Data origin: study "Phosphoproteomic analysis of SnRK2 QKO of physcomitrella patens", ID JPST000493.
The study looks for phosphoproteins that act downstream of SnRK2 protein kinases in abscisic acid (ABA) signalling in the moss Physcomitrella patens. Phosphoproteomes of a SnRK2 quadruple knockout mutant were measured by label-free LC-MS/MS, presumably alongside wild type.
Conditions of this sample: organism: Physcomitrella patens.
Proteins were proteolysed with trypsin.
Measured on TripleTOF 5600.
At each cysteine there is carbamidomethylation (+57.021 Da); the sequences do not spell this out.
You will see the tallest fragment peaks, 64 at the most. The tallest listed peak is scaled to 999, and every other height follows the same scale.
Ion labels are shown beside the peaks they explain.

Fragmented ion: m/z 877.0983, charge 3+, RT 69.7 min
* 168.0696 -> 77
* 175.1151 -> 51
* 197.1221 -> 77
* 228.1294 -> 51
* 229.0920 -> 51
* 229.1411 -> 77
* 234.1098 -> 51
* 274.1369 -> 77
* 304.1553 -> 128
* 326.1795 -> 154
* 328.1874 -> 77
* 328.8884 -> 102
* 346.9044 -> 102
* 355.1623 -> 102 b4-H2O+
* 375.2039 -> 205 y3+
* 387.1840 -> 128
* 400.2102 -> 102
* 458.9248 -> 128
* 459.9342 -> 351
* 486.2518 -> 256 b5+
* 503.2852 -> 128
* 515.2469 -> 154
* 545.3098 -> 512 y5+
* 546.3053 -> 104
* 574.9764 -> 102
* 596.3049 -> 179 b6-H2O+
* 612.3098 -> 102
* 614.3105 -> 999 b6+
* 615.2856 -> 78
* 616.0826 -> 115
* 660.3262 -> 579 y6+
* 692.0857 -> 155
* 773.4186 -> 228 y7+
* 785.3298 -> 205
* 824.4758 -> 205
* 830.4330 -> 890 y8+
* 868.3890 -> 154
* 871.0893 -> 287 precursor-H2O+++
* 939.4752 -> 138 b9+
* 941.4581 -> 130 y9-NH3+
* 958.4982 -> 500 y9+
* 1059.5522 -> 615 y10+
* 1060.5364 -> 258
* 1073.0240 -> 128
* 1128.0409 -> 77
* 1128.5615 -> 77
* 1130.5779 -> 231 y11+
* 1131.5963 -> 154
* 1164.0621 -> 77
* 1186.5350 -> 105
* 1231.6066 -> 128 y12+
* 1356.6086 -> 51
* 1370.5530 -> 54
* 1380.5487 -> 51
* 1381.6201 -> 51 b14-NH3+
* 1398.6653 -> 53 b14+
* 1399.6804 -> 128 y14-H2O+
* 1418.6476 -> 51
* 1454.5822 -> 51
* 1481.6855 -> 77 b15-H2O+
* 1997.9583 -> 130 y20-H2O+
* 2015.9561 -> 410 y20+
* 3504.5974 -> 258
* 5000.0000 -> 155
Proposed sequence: VDTGLQPIDGTDGETATQGLDGLAER
Confidence: highly likely
Modified residues: none
Chemical formula: C108H177N31O45
Mass error: +8.2 ppm
Bond coverage: 12 of 25
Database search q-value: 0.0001